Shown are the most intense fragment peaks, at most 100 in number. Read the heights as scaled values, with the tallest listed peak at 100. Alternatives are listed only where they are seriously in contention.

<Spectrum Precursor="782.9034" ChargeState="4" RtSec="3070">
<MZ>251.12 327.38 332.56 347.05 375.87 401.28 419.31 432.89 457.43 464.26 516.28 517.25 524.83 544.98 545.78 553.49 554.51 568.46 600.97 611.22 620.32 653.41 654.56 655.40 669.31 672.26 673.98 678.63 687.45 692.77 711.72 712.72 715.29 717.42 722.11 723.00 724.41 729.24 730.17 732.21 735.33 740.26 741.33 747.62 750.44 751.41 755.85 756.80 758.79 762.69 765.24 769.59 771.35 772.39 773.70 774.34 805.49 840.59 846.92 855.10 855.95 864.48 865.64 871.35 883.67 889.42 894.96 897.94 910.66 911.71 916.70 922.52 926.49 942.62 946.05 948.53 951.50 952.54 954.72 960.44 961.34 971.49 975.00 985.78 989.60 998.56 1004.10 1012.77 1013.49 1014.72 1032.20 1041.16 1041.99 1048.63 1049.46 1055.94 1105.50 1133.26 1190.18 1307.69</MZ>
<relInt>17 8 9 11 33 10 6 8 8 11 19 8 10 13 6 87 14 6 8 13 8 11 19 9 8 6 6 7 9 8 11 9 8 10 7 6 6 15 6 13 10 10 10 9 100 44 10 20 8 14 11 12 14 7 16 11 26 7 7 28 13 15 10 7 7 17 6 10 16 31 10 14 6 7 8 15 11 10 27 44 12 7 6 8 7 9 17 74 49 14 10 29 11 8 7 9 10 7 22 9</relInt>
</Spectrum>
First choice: HLNVFEGEQVNRGEVISDGPSNPHDILR
ID confidence: 99%
Mods: none | Elemental formula: C134H210N42O45 | Theoretical neutral mass: 3127.5435 Da | Backbone bonds with an ion: 16 of 27 | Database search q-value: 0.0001 | Precursor neutral mass: 3127.584 Da | Residues whose order the peaks leave open: H1-L2, N3-V4, G7-E8, Q9-E14, S17-D18, I26-R28
Peaks accounted for:
m/z 750.44: y6
m/z 553.49: y10^2
m/z 1012.77: b18^2
m/z 751.41: y6 M+1
m/z 960.44: y26^3
m/z 375.87: y6^2
m/z 911.71: b16^2
m/z 1041.16: b19^2
m/z 855.10: b15^2
m/z 805.49: b14^2
m/z 1190.18: b22^2
m/z 516.28: y4
m/z 654.56: y12^2
m/z 251.12: b2
m/z 889.42: y24^3
m/z 864.48: y7
m/z 611.22: b5
m/z 951.50: y8
m/z 464.26: b4
m/z 653.41: y5
m/z 524.83: y9^2
m/z 865.64: y7 M+1
m/z 735.33: y20^3
m/z 1105.50: y10
m/z 401.28: y3
m/z 740.26: b6
m/z 1032.20: b19-18^2
m/z 1307.69: y12
m/z 1048.63: y9
m/z 432.89: y7^2
m/z 517.25: y4 M+1
m/z 327.38: y5^2
m/z 946.05: b17-18^2
m/z 1133.26: b21^2
m/z 926.49: b8

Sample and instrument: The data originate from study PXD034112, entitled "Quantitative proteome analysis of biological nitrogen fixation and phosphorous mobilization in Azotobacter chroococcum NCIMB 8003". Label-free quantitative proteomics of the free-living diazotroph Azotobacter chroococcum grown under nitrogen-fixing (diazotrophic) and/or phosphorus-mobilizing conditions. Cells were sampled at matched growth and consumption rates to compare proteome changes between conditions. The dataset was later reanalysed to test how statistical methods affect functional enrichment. Sample details: organism: Azotobacter chroococcum; strain: NCIMB 8003; material: cells. Digest: trypsin. MS2 spectra: CID, acquired on Orbitrap Fusion. Low-resolution MS/MS; allow 0.5 m/z on fragment masses.